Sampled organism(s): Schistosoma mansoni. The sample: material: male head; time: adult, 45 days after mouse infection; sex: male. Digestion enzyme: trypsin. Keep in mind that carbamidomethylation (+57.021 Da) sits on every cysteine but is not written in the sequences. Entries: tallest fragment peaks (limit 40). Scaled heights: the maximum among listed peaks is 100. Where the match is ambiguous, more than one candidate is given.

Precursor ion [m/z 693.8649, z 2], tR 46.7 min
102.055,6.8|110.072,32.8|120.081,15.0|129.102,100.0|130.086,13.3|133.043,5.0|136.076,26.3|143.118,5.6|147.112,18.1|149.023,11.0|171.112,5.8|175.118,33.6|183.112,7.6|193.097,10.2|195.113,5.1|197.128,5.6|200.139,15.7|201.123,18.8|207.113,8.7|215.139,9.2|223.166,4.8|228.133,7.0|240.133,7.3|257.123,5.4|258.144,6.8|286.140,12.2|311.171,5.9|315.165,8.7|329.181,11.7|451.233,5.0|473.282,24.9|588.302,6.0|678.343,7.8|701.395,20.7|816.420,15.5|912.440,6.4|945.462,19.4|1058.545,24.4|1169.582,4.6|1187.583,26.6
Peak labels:
m/z 175.118: y1 +R
m/z 473.282: y4 +AVQ
m/z 701.395: y6 +ID
m/z 816.420: y7 +D
m/z 945.462: y8 +E
m/z 1058.545: y9 +L
m/z 1187.583: y10 +E
m/z 200.139: b2 +AK
m/z 329.181: b3 +E
m/z 1169.582: y10-H2O
m/z 183.112: b2-NH3
m/z 311.171: b3-H2O
m/z 286.140: int DAV
m/z 102.055: immonium E
ID: AKELEDIDAVQR
Conf.: 99%
Formula: C58H99N17O22 | Intensity explained: 39% | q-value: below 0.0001 | Source protein: Spectrin alpha chain (A0A5K4F8H0) | Location: 1173-1184 | Species: Schistosoma mansoni | Observed mass: 1385.715 Da | Residues whose order the peaks leave open: A1-K2, I7-D8, A9-Q11